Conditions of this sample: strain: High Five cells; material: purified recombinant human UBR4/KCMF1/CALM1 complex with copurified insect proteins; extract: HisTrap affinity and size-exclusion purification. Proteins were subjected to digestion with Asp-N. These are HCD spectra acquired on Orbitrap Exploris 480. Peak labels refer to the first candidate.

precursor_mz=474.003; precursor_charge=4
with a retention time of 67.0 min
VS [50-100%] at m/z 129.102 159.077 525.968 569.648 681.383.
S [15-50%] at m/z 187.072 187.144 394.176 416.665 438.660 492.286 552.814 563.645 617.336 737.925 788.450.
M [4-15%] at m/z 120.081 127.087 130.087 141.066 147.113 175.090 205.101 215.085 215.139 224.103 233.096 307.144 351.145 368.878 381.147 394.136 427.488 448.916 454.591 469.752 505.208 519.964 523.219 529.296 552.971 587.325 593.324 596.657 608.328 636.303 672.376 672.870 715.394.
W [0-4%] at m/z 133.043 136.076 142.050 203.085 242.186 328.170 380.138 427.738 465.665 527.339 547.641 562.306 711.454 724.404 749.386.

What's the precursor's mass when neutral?
1891.983 Da, where the mass equals 4 times (m/z − 1.00728).

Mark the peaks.
ion	m/z
y1	147.113
y2	307.144
y3	394.176
y4	523.219
y5	636.303
y6	749.386
y9(2+)	552.814
y9(3+)	368.878
y10(2+)	617.336
y11(2+)	681.383
y11(3+)	454.591
y12(2+)	737.925
y12(3+)	492.286
y13(2+)	788.450
y13(3+)	525.968
y14(3+)	569.648
y14(4+)	427.488
y15(3+)	593.324
b2	187.072
y1-H2O	129.102
y1-NH3	130.087
y4-H2O	505.208
y10-H2O(2+)	608.328
y11-H2O(2+)	672.376
y11-NH3(2+)	672.870
a2	159.077
precursor-NH3(4+)	469.752
internal-AM-CO	175.090
internal-TL-CO	187.144
internal-AM	203.085
internal-MT-CO	205.101
internal-MT-H2O	215.085
internal-TL	215.139
internal-MT	233.096
internal-LK	242.186
imm(C(cam))	133.043
y14(4+) M+1	427.738

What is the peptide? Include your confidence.
DAMTLKEARKLIESC[+57.0215]K (prob. 99%)